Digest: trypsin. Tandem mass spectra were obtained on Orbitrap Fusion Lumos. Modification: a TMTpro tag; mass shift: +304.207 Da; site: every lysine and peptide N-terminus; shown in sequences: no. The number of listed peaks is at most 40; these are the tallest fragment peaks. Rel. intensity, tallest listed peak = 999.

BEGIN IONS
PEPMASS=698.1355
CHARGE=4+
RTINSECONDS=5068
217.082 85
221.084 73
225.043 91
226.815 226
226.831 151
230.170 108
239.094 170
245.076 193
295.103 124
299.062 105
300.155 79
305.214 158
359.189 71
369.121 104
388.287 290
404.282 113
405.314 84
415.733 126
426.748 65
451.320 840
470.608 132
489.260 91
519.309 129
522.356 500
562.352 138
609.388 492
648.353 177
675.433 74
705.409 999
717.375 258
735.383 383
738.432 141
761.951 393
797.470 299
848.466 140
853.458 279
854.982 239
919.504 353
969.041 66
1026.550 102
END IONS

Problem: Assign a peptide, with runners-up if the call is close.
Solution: VDESLEKLADEVDESAK
Estimated probability: 99%

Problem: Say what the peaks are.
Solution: 217.082 -> internal ES, 245.076 -> internal DE, 300.155 -> internal LAD, 305.214 -> intact tag, 404.282 -> b(1), 451.320 -> y(1), 519.309 -> b(2), 522.356 -> y(2), 562.352 -> internal EK, 609.388 -> y(3), 648.353 -> b(3), 675.433 -> internal LEK, 705.409 -> b(7)^2, 717.375 -> b(4)-H2O, 735.383 -> b(4), 738.432 -> y(4), 761.951 -> b(8)^2, 797.470 -> b(9)^2, 848.466 -> b(5), 853.458 -> y(5), 854.982 -> b(10)^2, 919.504 -> b(11)^2, 969.041 -> b(12)^2, 1026.550 -> b(13)^2

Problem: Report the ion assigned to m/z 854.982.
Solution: Assignment for m/z 854.982: b(10)^2, i.e. the first 10 residues (VDESLEKLAD), charge 2+.

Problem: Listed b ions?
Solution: b1, b2, b3, b4, b5, b7, b8, b9, b10, b11, b12 and b13.